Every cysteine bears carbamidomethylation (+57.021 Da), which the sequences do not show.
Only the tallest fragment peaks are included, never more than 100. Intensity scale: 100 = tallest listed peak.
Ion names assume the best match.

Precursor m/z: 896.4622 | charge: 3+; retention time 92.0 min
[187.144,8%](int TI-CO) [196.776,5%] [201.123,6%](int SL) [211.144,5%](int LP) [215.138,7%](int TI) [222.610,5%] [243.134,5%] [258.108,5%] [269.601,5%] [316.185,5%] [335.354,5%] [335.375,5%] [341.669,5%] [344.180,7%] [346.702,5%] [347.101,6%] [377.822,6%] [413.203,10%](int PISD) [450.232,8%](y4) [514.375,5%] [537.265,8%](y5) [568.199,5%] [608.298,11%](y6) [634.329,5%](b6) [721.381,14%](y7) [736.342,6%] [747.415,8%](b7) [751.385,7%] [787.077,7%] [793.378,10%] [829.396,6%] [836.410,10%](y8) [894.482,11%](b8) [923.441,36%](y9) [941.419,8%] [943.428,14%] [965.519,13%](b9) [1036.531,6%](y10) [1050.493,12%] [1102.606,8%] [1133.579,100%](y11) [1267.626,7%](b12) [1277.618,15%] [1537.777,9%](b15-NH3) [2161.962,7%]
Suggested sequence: VAPQHTIFASNTSSLPISDIASSTSR (99%)
Chemical formula: C115H187N33O41
Calculated monoisotopic mass: 2686.3562 Da
Mass error: +3.2 ppm
Share of listed intensity explained: 61%
From protein: Hydroxyacyl-coenzyme A dehydrogenase, mitochondrial (hadh, A0A8C4ENF5)
Residues: 132-157
Measured neutral mass: 2686.365 Da

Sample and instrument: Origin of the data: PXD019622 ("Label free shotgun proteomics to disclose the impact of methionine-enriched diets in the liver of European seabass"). Sample from Dicentrarchus labrax. Sample conditions: material: liver; time: 85 days of feeding. Enzyme: trypsin. The instrument in this experiment was Q Exactive.